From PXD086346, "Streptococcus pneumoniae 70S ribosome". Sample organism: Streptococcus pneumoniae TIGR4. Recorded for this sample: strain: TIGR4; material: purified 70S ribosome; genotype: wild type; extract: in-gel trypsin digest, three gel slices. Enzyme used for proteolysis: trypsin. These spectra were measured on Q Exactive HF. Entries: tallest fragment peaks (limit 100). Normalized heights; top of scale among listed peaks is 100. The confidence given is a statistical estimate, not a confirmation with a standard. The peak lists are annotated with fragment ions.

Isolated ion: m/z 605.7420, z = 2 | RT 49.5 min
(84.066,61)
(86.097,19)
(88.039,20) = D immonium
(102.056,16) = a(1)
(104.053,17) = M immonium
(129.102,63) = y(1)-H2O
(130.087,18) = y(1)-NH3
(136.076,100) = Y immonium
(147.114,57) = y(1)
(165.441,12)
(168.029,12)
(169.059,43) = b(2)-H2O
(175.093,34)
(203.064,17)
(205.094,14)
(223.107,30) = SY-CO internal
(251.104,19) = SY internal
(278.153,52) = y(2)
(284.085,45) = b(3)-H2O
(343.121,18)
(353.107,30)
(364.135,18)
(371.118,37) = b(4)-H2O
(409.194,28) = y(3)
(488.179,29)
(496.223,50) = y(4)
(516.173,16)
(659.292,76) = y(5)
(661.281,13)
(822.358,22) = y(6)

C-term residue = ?
Residue: lysine (K).

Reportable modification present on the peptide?
No reportable modification.

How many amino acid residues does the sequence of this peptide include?
Its length is 10 residues.

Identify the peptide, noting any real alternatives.
EGDSYYSMMK (99%)

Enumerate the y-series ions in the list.
y1, y2, y3, y4, y5 and y6.

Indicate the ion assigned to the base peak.
The ion observed at m/z 136.076 is Y immonium. It represents the immonium ion of tyrosine.